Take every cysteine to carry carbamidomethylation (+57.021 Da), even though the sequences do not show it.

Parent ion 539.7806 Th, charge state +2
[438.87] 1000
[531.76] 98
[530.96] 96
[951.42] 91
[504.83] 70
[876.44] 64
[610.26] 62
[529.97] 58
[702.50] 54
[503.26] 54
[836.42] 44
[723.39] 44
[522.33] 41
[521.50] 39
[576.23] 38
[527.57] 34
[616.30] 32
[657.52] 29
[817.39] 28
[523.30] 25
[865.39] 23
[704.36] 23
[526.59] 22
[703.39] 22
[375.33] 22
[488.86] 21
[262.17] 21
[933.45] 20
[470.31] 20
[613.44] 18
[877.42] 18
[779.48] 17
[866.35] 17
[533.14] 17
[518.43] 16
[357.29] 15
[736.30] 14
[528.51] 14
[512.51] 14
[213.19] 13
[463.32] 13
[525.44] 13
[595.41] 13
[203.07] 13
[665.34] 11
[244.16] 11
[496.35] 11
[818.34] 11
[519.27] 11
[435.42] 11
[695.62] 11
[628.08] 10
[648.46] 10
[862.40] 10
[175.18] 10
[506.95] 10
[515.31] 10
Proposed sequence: SDPYLQISR
Estimated confidence: confident, 99%
Other contenders: nothing close
Modified residues: none; Molecular formula: C47H75N13O16; Calculated monoisotopic mass: 1077.5455 Da; Precursor mass error: +1.1 ppm; Cleavages seen: 5 of 8; Measured neutral mass: 1077.547 Da
Fragment annotation: 262.17 y2 | 375.33 y3 | 503.26 y4 | 616.30 y5 | 438.87 y7(2+) | 576.23 b5 | 704.36 b6 | 817.39 b7 | 530.96 precursor-18(2+) | 531.76 precursor-17(2+) | 818.34 b7 13C

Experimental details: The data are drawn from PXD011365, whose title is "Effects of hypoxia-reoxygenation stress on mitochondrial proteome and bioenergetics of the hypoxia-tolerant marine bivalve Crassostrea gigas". The sample originates from Magallana gigas. The sample: material: gill mitochondria; extract: phosphoprotein-enriched mitochondrial proteins. The digestion used trypsin. Fragment masses are of low resolution, good to about 0.5 m/z.